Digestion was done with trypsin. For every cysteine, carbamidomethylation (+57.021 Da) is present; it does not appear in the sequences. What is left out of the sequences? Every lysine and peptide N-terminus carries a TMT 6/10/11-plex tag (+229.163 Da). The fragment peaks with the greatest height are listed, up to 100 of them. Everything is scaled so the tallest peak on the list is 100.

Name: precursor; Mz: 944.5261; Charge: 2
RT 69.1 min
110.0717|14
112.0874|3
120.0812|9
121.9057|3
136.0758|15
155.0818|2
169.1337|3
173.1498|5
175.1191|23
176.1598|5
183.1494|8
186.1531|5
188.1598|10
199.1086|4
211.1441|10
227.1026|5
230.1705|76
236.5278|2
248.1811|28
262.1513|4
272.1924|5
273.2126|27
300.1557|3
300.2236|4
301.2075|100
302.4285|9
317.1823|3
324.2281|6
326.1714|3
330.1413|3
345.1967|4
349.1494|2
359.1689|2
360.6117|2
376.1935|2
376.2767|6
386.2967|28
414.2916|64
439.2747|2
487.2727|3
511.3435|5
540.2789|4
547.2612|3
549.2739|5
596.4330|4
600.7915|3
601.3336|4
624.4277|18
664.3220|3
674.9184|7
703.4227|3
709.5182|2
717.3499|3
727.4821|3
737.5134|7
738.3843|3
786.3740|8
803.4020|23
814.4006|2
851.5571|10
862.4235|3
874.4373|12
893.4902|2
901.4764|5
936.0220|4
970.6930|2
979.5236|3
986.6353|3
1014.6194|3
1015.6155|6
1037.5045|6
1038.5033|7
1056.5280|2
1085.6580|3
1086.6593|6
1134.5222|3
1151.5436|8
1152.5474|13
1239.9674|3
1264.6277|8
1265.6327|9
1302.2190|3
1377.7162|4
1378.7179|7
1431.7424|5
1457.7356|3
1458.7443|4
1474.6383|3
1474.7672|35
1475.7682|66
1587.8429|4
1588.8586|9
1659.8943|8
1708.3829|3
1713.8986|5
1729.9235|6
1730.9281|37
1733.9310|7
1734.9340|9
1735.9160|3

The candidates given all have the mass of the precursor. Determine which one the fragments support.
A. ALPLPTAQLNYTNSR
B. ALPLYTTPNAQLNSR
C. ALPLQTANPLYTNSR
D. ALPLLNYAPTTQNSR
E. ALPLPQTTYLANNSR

D, ALPLLNYAPTTQNSR. Looking at matched b and y ions, we get 11 for A, 12 for B, 11 for C, 19 for D and 11 for E.

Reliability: secure
Annotation:
| m/z | ion |
|---|---|
| 112.0874 | immonium R-NH3 |
| 136.0758 | immonium Y |
| 175.1191 | y1 |
| 183.1494 | LP-CO internal |
| 199.1086 | PT internal |
| 211.1441 | LP internal |
| 230.1705 | whole tag |
| 262.1513 | y2 |
| 273.2126 | a1 |
| 300.1557 | PTT internal |
| 301.2075 | b1 |
| 324.2281 | LPL internal |
| 330.1413 | QNS internal |
| 349.1494 | NYA internal |
| 359.1689 | y3-NH3 |
| 376.1935 | y3 |
| 386.2967 | a2 |
| 414.2916 | b2 |
| 511.3435 | b3 |
| 596.4330 | a4 |
| 601.3336 | PLLNY internal |
| 624.4277 | b4 |
| 709.5182 | a5 |
| 737.5134 | b5 |
| 786.3740 | y7-NH3 |
| 803.4020 | y7 |
| 851.5571 | b6 |
| 874.4373 | y8 |
| 936.0220 | prec-NH3²⁺ |
| 1014.6194 | b7 |
| 1037.5045 | y9 |
| 1038.5033 | y9 13C |
| 1085.6580 | b8 |
| 1134.5222 | y10-NH3 |
| 1151.5436 | y10 |
| 1264.6277 | y11 |
| 1265.6327 | y11 13C |
| 1377.7162 | y12 |
| 1457.7356 | y13-NH3 |
| 1458.7443 | y13-NH3 13C |
| 1474.7672 | y13 |
| 1587.8429 | y14 |